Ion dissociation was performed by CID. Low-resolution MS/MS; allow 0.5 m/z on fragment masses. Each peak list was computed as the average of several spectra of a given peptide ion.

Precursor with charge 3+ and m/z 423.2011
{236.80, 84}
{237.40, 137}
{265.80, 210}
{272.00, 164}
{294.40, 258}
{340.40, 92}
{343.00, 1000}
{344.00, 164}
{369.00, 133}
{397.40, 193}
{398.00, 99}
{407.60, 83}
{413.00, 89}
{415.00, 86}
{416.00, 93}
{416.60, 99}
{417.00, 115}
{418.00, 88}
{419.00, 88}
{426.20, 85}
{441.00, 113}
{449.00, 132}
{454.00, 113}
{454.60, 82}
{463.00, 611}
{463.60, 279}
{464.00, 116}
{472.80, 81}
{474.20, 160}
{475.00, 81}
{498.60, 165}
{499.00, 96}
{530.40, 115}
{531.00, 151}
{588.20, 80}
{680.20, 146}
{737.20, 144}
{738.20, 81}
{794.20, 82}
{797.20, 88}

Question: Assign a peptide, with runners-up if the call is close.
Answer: KYSDWGGMAPR
Conf.: very high

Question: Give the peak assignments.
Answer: 272.00 -> y2, 343.00 -> y3, 369.00 -> b6++, 463.00 -> b8++, 474.20 -> y4, 498.60 -> b9++, 531.00 -> y5, 588.20 -> y6, 680.20 -> b5, 737.20 -> b6, 738.20 -> b6 iso1, 794.20 -> b7